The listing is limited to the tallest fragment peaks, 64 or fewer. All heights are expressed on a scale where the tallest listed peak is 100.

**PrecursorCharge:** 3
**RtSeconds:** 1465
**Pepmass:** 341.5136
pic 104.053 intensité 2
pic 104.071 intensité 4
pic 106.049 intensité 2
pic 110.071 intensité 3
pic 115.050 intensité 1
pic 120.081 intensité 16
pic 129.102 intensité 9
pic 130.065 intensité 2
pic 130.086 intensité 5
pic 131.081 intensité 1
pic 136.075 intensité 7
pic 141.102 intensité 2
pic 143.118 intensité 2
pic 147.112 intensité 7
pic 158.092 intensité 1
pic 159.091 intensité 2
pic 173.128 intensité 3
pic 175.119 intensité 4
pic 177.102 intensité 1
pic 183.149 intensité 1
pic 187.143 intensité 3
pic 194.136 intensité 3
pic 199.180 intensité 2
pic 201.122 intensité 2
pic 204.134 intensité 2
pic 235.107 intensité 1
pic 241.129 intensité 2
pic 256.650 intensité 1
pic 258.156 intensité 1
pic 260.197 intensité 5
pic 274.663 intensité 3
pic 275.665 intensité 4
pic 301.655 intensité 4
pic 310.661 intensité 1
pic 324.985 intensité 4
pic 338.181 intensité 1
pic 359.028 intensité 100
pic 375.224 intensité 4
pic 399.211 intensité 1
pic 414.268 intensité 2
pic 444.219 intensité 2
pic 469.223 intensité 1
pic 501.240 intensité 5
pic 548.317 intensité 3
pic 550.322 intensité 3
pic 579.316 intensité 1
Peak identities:
m/z 147.112: y1
m/z 260.197: y2
m/z 375.224: y3
m/z 579.316: y5
m/z 258.156: b2
m/z 444.219: b4
m/z 501.240: b5
m/z 129.102: y1-H2O
m/z 130.086: y1-NH3
m/z 241.129: b2-NH3
m/z 120.081: imm. F
Candidate peptides: {"TRADGFDLK": "99%"}
Modifications: none
Error: -0.3 ppm
Intensity explained: 24%
Backbone bonds with an ion: 6 of 8

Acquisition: Source species: Arabidopsis thaliana. Urea lysis, filter-aided trypsin digestion, K-ε-GG immunoaffinity enrichment of ubiquitinated peptides, label-free; EASY-nLC 1200 C18 115 min gradient, Q Exactive Plus, data-dependent TOP15. Sample conditions: material: seedling; treatment: dexamethasone (DEX); dose: 10 uM; time: 6 h; medium: Murashige and Skoog medium; extract: ubiquitin remnant (K-ε-GG) peptide immunoprecipitation. Enzymatic digestion was performed using trypsin. Fragmentation by HCD; spectra measured on Q Exactive Plus.